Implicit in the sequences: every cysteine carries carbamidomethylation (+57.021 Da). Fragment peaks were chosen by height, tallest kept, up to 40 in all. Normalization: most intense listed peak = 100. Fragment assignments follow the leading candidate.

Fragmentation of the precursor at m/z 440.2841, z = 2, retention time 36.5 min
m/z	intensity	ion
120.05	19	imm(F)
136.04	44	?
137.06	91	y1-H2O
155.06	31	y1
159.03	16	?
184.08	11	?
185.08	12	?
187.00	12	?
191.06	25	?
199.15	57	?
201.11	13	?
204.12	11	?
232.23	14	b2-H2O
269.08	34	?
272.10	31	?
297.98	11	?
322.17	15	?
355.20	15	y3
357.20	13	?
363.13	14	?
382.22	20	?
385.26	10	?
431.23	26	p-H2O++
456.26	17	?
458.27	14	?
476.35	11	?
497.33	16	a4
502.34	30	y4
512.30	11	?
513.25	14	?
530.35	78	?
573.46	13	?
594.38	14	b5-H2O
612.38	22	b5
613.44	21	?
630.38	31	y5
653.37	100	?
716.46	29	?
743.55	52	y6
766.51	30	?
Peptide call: K(+8)LQFSLK(+8), probability 99%
Modified residues: a heavy SILAC label on K1 and a heavy SILAC label on K7; Calculated monoisotopic mass: 878.5560 Da; Precursor error: -2.7 ppm; Explained intensity: 34%; Cleavages seen: 6 of 6; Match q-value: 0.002; Species: Homo sapiens; Observed mass: 878.554 Da

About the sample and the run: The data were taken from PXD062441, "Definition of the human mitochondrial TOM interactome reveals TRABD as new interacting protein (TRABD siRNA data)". The origin of the sample is Homo sapiens. Conditions of this sample: strain: HEK293 Flp-In T-REx; material: whole cell lysate; medium: SILAC DMEM high glucose with 10% dialyzed FBS; time: 72 h after siRNA transfection; silac mix: TRABD siRNA versus non-targeting siRNA. The protease used was trypsin. Acquisition: HCD on Orbitrap Ascend. Fragment m/z values are accurate only to about 0.5.